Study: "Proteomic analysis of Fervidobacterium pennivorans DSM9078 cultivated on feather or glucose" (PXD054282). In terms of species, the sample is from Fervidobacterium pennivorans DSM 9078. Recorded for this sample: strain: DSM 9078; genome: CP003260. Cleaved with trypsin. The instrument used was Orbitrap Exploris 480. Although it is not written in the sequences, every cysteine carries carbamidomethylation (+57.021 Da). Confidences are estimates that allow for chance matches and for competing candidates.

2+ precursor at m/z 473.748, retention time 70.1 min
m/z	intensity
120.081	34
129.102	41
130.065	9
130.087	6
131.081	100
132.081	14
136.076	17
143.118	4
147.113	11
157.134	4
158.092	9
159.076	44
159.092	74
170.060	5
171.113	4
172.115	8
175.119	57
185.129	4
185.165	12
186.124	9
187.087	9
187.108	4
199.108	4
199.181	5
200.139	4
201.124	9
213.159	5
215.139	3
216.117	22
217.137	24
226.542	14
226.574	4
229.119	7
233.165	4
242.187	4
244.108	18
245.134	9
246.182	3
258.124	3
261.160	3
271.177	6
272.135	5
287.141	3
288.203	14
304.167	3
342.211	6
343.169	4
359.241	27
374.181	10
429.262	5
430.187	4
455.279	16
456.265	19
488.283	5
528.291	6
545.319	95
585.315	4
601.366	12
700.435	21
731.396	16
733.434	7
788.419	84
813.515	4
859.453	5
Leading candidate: SAGWWALR, high
Chemical formula: C45H63N13O10 | Matched intensity: 57% | Bond coverage: 7 of 7 | Protein match: D-glucuronyl C5-epimerase C-terminal domain-containing protein (Ferpe_1721, H9UE34) | Taxon: Fervidobacterium pennivorans | Observed mass: 945.481 Da | Order not shown by the fragments: none
Peak labels: 131.081: a_2, 157.134: internal AL-CO, 158.092: y_1-NH3, 159.076: b_2, 159.092: immonium W, 175.119: y_1, 185.129: internal AL, 244.108: internal GW, 258.124: internal WA, 271.177: y_2-NH3, 288.203: y_2, 342.211: y_3-NH3, 359.241: y_3, 430.187: internal GWW, 528.291: y_4-NH3, 545.319: y_4, 731.396: y_5, 788.419: y_6, 859.453: y_7
Likely interfering peptide: MIVLELAR [z=2] - 245.134: b_2, 488.283: y_4, 601.366: y_5, 700.435: y_6, 813.515: y_7